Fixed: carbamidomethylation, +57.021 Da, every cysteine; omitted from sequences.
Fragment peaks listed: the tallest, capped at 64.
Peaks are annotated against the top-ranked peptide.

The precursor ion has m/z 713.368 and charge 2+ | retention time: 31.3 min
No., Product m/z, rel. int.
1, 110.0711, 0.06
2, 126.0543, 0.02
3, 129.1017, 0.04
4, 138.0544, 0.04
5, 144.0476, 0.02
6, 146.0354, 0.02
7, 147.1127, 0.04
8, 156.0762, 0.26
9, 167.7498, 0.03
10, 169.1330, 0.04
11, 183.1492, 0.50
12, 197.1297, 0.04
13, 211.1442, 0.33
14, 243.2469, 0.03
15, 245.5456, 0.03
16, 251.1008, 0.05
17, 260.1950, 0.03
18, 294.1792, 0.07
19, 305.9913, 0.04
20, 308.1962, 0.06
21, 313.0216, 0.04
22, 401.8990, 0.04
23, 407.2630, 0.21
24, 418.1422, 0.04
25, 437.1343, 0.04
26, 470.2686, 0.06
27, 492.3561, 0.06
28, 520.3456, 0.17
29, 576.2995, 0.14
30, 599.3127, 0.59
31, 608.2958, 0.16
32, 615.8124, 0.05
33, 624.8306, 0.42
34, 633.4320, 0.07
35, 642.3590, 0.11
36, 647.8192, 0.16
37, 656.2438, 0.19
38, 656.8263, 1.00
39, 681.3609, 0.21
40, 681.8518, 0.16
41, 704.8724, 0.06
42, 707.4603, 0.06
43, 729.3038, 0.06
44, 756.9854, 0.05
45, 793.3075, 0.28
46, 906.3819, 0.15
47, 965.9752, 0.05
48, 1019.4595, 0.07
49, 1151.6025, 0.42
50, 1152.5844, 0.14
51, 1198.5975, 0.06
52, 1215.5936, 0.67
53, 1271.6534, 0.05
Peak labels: 156.0762: y1 +H, 418.1422: y3 +M[Oxidation]D, 656.2438: y5 +HT, 793.3075: y6 +H, 906.3819: y7 +L, 1019.4595: y8 +L, 1215.5936: y10 +PV, 608.2958: y10^2, 656.8263: y11^2 +P, 211.1442: b2 +LP, 308.1962: b3 +P, 407.2630: b4 +V, 520.3456: b5 +L, 633.4320: b6 +L, 729.3038: y6-CH4SO, 576.2995: y10-CH4SO^2, 624.8306: y11-CH4SO^2, 647.8192: y11-H2O^2, 183.1492: a2, 492.3561: a5, 169.1330: internal PV-CO, 197.1297: internal PV, 294.1792: internal PPV, 110.0711: immonium H
Leading candidate: LPPVLLHHTM[Oxidation]DH - near certain
Formula: C64H100N18O17S
Theoretical neutral mass: 1424.7235 Da
Intensity explained: 67%
Protein's organism: Homo sapiens
Residues the ladder does not order: H8-T9, M10-D11

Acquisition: The sample was obtained from Homo sapiens. The peptide ions were fragmented by HCD.